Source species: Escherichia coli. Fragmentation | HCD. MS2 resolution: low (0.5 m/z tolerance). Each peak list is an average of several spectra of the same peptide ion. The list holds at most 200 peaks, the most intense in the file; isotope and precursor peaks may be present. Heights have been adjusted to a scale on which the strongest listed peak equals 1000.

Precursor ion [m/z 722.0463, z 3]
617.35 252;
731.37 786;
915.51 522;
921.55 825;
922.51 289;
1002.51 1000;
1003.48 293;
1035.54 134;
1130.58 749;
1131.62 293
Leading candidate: PAQPEVVEALQSALNALEER, strong, 90%
Chemical formula: C93H154N26O33; Calculated monoisotopic mass: 2163.1172 Da; Intensity explained: 97%; Backbone bonds with an ion: 6 of 19; From protein: Miniconductance mechanosensitive channel MscM (mscM, P39285); Residues: 40-59; Organism: Escherichia coli; Order taken from the database: P1-A9, A13-L14, A16-R20
Peaks accounted for: {"617.35": "y5", "731.37": "y6", "915.51": "y8", "1002.51": "y9", "1130.58": "y10", "921.55": "b9", "922.51": "b9 M+1", "1003.48": "y9 M+1", "1131.62": "y10 M+1"}